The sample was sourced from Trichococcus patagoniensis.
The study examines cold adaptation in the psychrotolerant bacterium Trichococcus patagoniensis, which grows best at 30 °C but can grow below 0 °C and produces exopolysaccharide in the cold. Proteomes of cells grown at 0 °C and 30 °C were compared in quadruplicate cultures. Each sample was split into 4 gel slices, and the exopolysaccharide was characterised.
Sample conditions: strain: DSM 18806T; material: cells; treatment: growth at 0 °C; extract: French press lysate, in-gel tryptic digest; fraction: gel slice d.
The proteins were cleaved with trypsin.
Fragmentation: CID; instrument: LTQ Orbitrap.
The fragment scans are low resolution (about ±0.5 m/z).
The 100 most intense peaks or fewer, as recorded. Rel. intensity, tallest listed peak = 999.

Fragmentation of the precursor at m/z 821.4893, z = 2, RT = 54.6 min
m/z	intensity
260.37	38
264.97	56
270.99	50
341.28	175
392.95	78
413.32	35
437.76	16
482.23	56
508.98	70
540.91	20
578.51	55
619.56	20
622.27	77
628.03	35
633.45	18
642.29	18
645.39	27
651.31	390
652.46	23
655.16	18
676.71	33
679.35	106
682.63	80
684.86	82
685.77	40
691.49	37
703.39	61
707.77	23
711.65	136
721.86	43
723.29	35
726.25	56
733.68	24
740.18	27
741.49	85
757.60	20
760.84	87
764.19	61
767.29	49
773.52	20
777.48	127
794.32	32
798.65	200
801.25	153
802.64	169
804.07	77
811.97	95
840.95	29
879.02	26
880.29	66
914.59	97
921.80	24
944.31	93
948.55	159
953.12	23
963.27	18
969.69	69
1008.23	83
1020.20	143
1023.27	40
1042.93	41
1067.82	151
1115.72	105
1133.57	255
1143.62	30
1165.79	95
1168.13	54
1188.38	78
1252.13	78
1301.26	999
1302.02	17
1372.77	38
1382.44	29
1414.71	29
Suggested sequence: NILPALGNEFVTLIK, 0.98
Modifications: none | Cleavages seen: 5 of 14 | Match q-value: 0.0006 | Observed mass: 1640.964 Da | Order taken from the database: N1-I2, P4-A5, N8-K15
Fragment assignments: 341.28: b3, 482.23: y8++, 622.27: b6, 651.31: y12++, 679.35: b7, 703.39: y6-NH3, 1020.20: y9, 1115.72: y10-H2O, 1133.57: y10, 1301.26: y12, 1414.71: y13